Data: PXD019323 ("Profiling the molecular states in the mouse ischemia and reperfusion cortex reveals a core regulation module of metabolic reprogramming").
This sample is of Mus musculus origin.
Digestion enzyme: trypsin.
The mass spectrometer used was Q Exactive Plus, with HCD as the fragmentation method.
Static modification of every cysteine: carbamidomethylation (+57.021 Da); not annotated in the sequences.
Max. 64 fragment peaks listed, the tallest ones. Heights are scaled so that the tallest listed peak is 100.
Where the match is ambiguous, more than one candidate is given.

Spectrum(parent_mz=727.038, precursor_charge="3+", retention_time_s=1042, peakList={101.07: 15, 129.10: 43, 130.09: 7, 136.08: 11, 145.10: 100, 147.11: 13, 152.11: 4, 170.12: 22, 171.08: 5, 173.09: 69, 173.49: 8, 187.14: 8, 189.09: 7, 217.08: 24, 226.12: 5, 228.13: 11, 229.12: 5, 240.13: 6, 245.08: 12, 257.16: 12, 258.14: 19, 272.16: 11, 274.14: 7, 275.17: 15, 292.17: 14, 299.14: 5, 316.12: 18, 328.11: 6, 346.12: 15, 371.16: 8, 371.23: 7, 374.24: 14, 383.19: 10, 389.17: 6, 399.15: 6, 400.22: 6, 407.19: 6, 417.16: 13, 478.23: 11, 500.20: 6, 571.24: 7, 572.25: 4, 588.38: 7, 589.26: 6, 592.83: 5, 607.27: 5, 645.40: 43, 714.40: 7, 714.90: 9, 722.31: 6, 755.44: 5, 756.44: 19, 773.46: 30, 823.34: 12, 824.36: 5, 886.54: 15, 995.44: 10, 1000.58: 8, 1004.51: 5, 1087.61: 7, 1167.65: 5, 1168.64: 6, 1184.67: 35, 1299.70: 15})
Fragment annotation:
mz,ion
145.10,a2
173.09,b2
645.40,y5
129.10,y1-H2O
1184.67,y10
773.46,y6
217.08,int. TD
258.14,y2-NH3
756.44,y6-NH3
316.12,int. DEA
1299.70,y11
346.12,int. TDE
886.54,y7
275.17,y2
101.07,imm. Q
292.17,int. YK
374.24,y3
147.11,y1
417.16,int. ATDE
257.16,y2-H2O
245.08,int. DE
136.08,imm. Y
272.16,int. GK(hib)
228.13,int. NL
478.23,int. AYKD
995.44,b9
714.90,y12++ M+1
1000.58,y8
371.16,b4-H2O
588.38,y4
571.24,b6-H2O
714.40,y12++
1087.61,y9
274.14,b3
130.09,y1-NH3
189.09,int. TD-CO
371.23,int. GK(hib)V
407.19,int. YKD
389.17,b4
328.11,int. TDE-H2O
400.22,int. QGK(hib)
500.20,b5-H2O
299.14,int. PSN
1167.65,y10-NH3
592.83,y10++
Assignment: TATDEAYKDPSNLQGK(hib)VQK
Match probability: 90%
Chemical formula: C93H151N25O35
Calculated monoisotopic mass: 2178.0804 Da
Intensity explained: 84%
Bond coverage: 15 of 18
Species: Mus musculus
Measured neutral mass: 2178.092 Da
Stretches of unproven order: T1-A2, E5-Y7